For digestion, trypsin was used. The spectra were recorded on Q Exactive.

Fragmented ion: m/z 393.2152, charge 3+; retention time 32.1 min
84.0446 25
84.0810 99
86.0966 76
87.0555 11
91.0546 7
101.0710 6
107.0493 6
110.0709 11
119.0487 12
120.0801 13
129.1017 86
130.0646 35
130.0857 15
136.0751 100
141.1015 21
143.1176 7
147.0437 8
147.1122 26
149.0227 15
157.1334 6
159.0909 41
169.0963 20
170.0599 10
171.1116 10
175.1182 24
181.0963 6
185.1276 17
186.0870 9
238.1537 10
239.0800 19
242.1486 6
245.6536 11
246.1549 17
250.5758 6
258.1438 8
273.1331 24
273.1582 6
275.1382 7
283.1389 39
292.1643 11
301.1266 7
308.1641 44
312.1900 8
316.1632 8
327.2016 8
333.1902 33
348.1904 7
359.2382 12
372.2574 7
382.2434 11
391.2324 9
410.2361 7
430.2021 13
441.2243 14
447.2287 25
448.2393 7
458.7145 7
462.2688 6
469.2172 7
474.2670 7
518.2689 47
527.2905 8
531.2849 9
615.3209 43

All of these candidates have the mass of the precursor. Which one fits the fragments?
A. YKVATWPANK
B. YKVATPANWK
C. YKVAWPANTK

B fits best.

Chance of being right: 0.99
Identified fragments: {"imm Y": 136.08, "imm K-NH3": 84.08, "y1-H2O": 129.10, "y4": 518.27, "y5 2+": 308.16, "y5": 615.32, "imm W": 159.09, "internal-PAN": 283.14, "y2": 333.19, "y1": 147.11, "y3": 447.23, "y1-NH3": 130.09, "y3-NH3": 430.20, "imm N": 87.06, "b2": 292.16, "b3": 391.23, "y2-NH3": 316.16, "internal-PANW": 469.22, "b2-NH3": 275.14, "b4": 462.27, "b5-H2O 2+": 273.16}